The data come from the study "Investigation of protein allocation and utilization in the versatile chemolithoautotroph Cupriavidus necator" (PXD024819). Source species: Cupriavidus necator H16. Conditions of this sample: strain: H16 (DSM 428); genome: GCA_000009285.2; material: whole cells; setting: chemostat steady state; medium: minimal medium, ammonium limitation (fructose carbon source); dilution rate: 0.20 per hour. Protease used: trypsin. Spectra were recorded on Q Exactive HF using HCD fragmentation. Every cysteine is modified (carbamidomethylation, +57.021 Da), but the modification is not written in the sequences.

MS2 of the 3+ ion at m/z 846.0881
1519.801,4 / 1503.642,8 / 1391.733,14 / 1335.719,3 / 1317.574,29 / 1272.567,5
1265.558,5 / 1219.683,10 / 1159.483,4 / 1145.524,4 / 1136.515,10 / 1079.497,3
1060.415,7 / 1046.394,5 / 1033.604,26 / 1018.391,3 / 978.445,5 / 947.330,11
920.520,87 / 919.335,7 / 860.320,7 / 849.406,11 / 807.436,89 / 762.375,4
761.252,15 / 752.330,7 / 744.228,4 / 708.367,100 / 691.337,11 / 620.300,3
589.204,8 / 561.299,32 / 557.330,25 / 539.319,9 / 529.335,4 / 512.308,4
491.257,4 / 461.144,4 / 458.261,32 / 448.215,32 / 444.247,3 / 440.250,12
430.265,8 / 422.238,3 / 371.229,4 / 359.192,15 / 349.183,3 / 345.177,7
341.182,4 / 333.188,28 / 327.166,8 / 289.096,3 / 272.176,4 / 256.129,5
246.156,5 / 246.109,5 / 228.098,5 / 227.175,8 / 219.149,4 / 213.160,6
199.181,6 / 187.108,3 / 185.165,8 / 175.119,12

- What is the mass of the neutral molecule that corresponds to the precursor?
  Neutral mass: 2535.242 Da; formula: (m/z − 1.00728) × 3.

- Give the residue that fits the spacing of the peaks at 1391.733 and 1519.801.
  They sit 128.068 apart, and that matches glutamine (Q) (residue mass 128.059).

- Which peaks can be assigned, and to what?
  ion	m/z
y1	175.119
int(LV-CO)	185.165
b2	187.108
int(LL-CO)	199.181
int(LV)	213.160
int(LL)	227.175
int(SSA-H2O)	228.098
int(SSA)	246.109
y2	246.156
b3-H2O	256.129
int(CQ)	289.096
b4-H2O	327.166
y3	333.188
b4	345.177
int(SSAL)	359.192
int(SALV)	371.229
a5	430.265
b5-H2O	440.250
y4	448.215
b5	458.261
int(GDCQ)	461.144
a6	529.335
b6-H2O	539.319
b6	557.330
y5	561.299
y6-NH3	691.337
y6	708.367
y7	807.436
y8	920.520
y9	1033.604
b11	1145.524
y10	1219.683
b13	1317.574
y12	1391.733
b14	1503.642
y13	1519.801

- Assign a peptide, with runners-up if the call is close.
  1. VSSALVGDCQQGDWLLVFLDSAR (99%)

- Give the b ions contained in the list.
  b2, b4, b5, b6, b11, b13 and b14.

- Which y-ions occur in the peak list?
  y1, y2, y3, y4, y5, y6, y7, y8, y9, y10, y12 and y13.

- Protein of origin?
  Hydrogenase expression/formation protein HoxL (hoxL, P31899), residues 28 to 50.

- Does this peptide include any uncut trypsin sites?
  The peptide contains none.